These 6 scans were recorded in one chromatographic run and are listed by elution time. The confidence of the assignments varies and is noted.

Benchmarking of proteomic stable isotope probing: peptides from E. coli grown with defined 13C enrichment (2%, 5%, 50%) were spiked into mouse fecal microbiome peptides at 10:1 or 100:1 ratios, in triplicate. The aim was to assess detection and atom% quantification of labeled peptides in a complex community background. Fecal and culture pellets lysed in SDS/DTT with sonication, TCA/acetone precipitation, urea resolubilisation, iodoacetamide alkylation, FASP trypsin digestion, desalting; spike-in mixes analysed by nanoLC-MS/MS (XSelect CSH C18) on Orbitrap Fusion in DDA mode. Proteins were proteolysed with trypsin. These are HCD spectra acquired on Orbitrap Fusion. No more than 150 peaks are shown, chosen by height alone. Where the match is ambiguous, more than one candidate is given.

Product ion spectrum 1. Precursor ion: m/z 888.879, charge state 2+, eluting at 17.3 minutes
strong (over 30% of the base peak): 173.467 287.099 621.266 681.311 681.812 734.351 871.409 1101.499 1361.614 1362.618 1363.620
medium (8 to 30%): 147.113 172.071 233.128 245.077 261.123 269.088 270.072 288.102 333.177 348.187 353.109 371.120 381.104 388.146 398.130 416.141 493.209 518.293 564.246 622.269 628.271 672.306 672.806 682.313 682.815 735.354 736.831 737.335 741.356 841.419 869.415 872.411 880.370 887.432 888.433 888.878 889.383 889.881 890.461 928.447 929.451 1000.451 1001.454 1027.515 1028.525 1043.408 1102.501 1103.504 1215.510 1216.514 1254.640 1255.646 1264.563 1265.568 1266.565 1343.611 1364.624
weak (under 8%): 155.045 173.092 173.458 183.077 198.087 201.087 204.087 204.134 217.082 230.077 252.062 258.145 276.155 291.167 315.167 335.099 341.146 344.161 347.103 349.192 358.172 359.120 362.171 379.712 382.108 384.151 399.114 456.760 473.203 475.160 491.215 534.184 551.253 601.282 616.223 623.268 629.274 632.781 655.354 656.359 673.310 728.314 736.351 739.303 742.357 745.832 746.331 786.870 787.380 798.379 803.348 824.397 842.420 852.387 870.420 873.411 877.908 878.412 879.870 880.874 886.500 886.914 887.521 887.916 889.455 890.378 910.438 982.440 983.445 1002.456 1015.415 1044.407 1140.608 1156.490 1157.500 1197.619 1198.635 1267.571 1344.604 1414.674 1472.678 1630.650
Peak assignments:
147.113 y1 +K
276.155 y2 +E
333.177 y3 +G
493.209 y4 +C(cam)
564.246 y5 +A
621.266 y6 +G
734.351 y7 +I
871.409 y8 +H
1000.451 y9 +E
1101.499 y10 +T
551.253 y10++
1264.563 y11 +Y
632.781 y11++
1361.614 y12 +P
681.311 y12++
745.832 y13++ +E
803.348 y14++ +D
172.071 b2 +GN
287.099 b3 +D
416.141 b4 +E
1043.408 b9
1156.490 b10 +I
1630.650 b15
258.145 y2-H2O
315.167 y3-H2O
982.440 y9-H2O
1343.611 y12-H2O
672.306 y12-H2O++
736.831 y13-H2O++
155.045 b2-NH3
269.088 b3-H2O
270.072 b3-NH3
398.130 b4-H2O
399.114 b4-NH3
388.146 a4
1015.415 a9
879.870 p-H2O++
880.370 p-NH3++
888.878 p++
217.082 int(DE-CO)
230.077 int(ND)
233.128 int(PY-CO)
245.077 int(DE)
261.123 int(PY)
344.161 int(PYT-H2O)
347.103 int(C(cam)GE)
359.120 int(NDE)
362.171 int(PYT)
491.215 int(EPYT)
628.271 int(PYTEH)
741.356 int(PYTEHI)
288.102 b3 13C
622.269 y6 13C
623.268 y6 13C2
629.274 int(PYTEH) 13C
672.806 y12-H2O++ 13C
673.310 y12-H2O++ 13C2
681.812 y12++ 13C
682.313 y12++ 13C2
682.815 y12++ 13C3
735.354 y7 13C
736.351 y7 13C2
737.335 y13-H2O++ 13C
742.357 int(PYTEHI) 13C
746.331 y13++ 13C
872.411 y8 13C
873.411 y8 13C2
880.874 p-NH3++ 13C
889.383 p++ 13C
889.881 p++ 13C2
890.378 p++ 13C3
983.445 y9-H2O 13C
1001.454 y9 13C
1002.456 y9 13C2
1044.407 b9 13C
1102.501 y10 13C
1103.504 y10 13C2
1157.500 b10 13C
1265.568 y11 13C
1266.565 y11 13C2
1267.571 y11 13C3
1344.604 y12-H2O 13C
1362.618 y12 13C
1363.620 y12 13C2
1364.624 y12 13C3
Leading candidate: GNDEPYTEHIGAC(cam)GEK
P(correct): 99%
Chemical formula: C73H109N21O29S | Theoretical neutral mass: 1775.7421 Da | Bond coverage: 14 of 15 | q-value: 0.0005

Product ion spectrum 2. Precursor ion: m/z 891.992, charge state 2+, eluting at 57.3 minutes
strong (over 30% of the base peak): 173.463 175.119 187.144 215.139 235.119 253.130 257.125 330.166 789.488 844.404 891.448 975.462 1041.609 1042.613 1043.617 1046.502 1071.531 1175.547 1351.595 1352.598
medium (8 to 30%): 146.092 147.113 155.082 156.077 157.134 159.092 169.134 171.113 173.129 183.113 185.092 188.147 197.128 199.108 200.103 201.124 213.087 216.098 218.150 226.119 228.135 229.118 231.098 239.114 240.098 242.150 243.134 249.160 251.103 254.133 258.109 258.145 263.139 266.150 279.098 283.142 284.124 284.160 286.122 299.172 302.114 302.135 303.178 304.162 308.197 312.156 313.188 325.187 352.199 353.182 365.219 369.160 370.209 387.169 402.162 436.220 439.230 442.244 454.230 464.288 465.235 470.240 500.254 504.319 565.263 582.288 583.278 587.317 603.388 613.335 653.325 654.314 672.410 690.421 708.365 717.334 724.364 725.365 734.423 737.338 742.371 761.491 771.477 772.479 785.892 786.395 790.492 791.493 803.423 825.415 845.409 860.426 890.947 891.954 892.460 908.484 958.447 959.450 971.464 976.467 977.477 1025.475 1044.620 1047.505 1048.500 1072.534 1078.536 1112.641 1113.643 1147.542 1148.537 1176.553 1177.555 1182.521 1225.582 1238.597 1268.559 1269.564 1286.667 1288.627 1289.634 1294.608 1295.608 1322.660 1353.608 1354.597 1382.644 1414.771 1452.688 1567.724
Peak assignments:
156.077 y1 +H
253.130 y2 +P
352.199 y3 +V
439.230 y4 +S
734.423 y7 +PVV
1041.609 y10 +PPL
1112.641 y11 +A
257.125 b2 +QQ
370.209 b3 +L
742.371 b7
235.119 y2-H2O
239.114 b2-H2O
240.098 b2-NH3
353.182 b3-NH3
454.230 b4-NH3
582.288 b5-H2O
583.278 b5-NH3
653.325 b6-H2O
654.314 b6-NH3
724.364 b7-H2O
1414.771 b14-NH3
266.150 int(APP)
284.124 int(TEA-H2O)
284.160 int(SVP)
302.135 int(TEA)
308.197 int(PPL)
504.319 int(PPLPV)
603.388 int(PPLPVV)
254.133 y2 13C
725.365 b7-H2O 13C
1042.613 y10 13C
1043.617 y10 13C2
1044.620 y10 13C3
1113.643 y11 13C
Leading candidate: QQLTEAAPPLPVVSVPH
P(correct): 99%
Chemical formula: C81H131N21O24 | Theoretical neutral mass: 1781.9676 Da | Bond coverage: 9 of 16 | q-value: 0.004

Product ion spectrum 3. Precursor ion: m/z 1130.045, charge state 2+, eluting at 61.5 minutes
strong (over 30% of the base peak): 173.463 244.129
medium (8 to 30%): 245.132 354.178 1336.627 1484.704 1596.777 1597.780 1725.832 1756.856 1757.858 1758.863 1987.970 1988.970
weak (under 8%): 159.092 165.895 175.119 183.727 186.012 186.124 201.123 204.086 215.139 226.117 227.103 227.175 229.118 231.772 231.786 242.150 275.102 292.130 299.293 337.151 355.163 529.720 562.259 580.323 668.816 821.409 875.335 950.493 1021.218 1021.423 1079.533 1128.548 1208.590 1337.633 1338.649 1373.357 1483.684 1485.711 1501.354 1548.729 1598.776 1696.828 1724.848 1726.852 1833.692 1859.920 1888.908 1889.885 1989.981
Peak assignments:
244.129 y2 +PQ
580.323 b4
950.493 b8
1079.533 b9 +E
1336.627 b11 +QE
668.816 b11++
1483.684 b12 +F
1596.777 b13 +L
1724.848 b14 +Q
226.117 y2-H2O
227.103 y2-NH3
354.178 y3-H2O
355.163 y3-NH3
242.150 int(LQ)
292.130 int(QY)
245.132 y2 13C
1337.633 b11 13C
1597.780 b13 13C
1598.776 b13 13C2
Leading candidate: RFYLAGNQEQEFLQYQPQ
P(correct): 90%
Chemical formula: C103H147N27O31 | Theoretical neutral mass: 2258.0756 Da | Bond coverage: 8 of 17 | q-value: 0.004

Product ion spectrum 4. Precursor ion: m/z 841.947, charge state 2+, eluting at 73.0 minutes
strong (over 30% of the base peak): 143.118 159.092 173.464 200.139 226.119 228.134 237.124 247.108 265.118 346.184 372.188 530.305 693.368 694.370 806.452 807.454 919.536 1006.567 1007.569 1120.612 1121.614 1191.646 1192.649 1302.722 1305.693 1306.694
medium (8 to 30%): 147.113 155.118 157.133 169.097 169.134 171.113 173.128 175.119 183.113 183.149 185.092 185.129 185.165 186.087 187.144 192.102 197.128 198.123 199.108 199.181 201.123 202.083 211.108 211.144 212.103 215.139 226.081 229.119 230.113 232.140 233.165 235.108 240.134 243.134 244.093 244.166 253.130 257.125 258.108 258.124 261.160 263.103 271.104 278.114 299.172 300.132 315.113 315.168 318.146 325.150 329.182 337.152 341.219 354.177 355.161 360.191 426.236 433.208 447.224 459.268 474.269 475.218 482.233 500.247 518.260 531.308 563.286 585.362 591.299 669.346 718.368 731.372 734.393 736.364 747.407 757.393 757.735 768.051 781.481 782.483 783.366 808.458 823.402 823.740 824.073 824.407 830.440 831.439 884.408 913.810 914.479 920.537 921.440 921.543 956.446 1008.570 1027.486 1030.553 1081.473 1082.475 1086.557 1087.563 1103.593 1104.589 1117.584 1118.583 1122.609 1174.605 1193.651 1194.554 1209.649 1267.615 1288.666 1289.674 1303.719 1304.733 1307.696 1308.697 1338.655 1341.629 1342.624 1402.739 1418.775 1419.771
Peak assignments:
175.119 y1 +R
232.140 y2 +G
346.184 y3 +N
459.268 y4 +L
530.305 y5 +A
693.368 y6 +Y
806.452 y7 +I
919.536 y8 +I
1006.567 y9 +S
1120.612 y10 +N
1191.646 y11 +A
1305.693 y12 +N
1418.775 y13 +L
265.118 b2 +YT
563.286 b5 +LNA
1103.593 y10-NH3
1288.666 y12-NH3
247.108 b2-H2O
360.191 b3-H2O
475.218 b4-NH3
237.124 a2
157.133 int(AL-CO)
173.128 int(SI-CO)
183.113 int(SI-H2O)
185.129 int(AL)
186.087 int(NA)
187.144 int(TL-CO)
197.128 int(TL-H2O)
200.139 int(LN-CO)
201.123 int(SI)
202.083 int(NS)
215.139 int(TL)
228.134 int(LN)
235.108 int(YA)
299.172 int(LNA)
300.132 int(NAN)
315.168 int(NSI)
329.182 int(TLN)
531.308 y5 13C
694.370 y6 13C
807.454 y7 13C
808.458 y7 13C2
920.537 y8 13C
921.543 y8 13C2
1007.569 y9 13C
1008.570 y9 13C2
1104.589 y10-NH3 13C
1121.614 y10 13C
1122.609 y10 13C2
1192.649 y11 13C
1193.651 y11 13C2
1289.674 y12-NH3 13C
1306.694 y12 13C
1307.696 y12 13C2
1308.697 y12 13C3
1419.771 y13 13C
Leading candidate: YTLNANSIIYALNGR
P(correct): 99%
Chemical formula: C75H119N21O23 | Theoretical neutral mass: 1681.8788 Da | Bond coverage: 13 of 14 | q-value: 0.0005

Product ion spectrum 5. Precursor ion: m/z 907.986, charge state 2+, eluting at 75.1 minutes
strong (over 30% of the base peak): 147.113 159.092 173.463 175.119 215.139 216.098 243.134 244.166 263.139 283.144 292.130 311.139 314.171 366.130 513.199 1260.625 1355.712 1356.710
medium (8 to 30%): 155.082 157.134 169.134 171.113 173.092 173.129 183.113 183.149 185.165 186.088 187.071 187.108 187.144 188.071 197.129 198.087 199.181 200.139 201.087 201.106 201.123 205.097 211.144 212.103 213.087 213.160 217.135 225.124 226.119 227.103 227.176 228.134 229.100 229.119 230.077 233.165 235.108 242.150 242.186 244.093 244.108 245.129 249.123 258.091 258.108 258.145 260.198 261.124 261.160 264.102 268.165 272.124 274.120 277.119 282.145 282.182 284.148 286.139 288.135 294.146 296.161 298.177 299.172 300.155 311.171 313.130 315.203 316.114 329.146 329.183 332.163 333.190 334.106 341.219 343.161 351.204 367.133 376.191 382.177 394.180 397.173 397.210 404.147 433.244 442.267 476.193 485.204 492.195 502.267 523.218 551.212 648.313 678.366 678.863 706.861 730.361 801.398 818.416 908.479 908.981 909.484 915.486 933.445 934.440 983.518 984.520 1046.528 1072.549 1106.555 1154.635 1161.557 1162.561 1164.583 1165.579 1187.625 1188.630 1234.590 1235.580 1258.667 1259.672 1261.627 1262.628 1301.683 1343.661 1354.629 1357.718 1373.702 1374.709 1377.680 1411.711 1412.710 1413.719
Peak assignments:
175.119 y1 +R
333.190 y3 +GT
648.313 y5 +WE
818.416 y7 +GI
933.445 y8 +D
1046.528 y9 +I
1161.557 y10 +D
1260.625 y11 +V
1373.702 y12 +I
227.176 b2 +IL
442.267 b4 +SQ
801.398 y7-NH3
1355.712 y12-H2O
199.181 a2
159.092 imm W
1162.561 y10 13C
1261.627 y11 13C
1262.628 y11 13C2
1356.710 y12-H2O 13C
1357.718 y12-H2O 13C2
1374.709 y12 13C
Leading candidate: ILSQIVDIDGIWEGTR
P(correct): 99%
Chemical formula: C81H131N21O26 | Theoretical neutral mass: 1813.9574 Da | Bond coverage: 10 of 15 | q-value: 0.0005

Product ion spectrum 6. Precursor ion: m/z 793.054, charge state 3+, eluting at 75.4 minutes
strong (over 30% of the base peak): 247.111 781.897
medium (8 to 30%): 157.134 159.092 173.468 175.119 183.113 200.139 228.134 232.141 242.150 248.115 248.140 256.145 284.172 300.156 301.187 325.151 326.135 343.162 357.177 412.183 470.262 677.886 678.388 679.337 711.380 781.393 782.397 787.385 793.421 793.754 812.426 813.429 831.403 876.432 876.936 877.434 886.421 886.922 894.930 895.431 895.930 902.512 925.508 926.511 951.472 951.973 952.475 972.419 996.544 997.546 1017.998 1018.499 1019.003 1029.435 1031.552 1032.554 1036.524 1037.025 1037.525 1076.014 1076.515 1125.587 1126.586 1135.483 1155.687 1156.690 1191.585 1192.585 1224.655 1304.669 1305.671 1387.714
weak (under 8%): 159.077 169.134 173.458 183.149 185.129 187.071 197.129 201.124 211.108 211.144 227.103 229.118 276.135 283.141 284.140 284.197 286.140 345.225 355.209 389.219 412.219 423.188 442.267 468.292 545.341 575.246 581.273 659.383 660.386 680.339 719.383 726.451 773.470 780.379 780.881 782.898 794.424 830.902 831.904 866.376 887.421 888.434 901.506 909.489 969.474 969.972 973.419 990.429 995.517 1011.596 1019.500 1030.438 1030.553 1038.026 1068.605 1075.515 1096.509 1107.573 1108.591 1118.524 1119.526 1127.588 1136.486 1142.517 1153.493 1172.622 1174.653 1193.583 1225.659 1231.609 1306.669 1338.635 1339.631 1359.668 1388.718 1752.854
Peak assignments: none
Leading candidate: unassigned